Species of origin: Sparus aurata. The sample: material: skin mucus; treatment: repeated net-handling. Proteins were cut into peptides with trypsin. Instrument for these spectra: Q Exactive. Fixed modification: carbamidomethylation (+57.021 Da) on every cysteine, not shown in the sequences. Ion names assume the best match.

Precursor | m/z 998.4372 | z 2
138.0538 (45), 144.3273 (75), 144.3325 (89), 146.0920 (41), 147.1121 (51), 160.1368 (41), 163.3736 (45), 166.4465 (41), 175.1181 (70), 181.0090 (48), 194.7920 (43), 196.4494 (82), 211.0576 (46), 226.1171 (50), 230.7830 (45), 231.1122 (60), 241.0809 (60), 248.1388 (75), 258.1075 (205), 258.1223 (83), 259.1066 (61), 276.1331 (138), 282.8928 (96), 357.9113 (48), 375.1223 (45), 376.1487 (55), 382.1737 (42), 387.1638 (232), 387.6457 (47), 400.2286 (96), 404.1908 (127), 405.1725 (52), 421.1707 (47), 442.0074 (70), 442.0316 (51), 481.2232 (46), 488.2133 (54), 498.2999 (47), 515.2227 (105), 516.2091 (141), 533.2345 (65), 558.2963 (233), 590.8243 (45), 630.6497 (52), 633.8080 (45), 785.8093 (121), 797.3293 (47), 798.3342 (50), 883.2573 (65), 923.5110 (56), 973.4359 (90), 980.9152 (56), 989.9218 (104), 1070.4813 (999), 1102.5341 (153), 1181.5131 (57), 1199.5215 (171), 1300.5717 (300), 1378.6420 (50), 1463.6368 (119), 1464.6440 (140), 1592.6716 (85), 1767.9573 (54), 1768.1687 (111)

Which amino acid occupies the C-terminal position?
Residue: arginine (R).

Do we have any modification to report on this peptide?
None to report.

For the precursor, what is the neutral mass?
1994.860 Da, from (m/z − 1.00728) × 2.

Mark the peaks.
{"175.12": "y1", "400.23": "y3", "558.30": "y5", "973.44": "y10", "1070.48": "y11", "1199.52": "y12", "1300.57": "y13", "1463.64": "y14", "1592.67": "y15", "276.13": "b2", "404.19": "b3", "533.23": "b4", "1181.51": "y12-H2O", "258.12": "b2-H2O", "259.11": "b2-NH3", "387.16": "b3-NH3", "515.22": "b4-H2O", "516.21": "b4-NH3", "248.14": "a2", "989.92": "parent-NH3(2+)", "226.12": "int PQ", "258.11": "int QE", "405.17": "int FQE", "421.17": "int QEY", "1464.64": "y14 isotope"}

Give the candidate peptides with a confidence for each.
  QFQEYTEPGGGEDGTPQR (confidence 99%)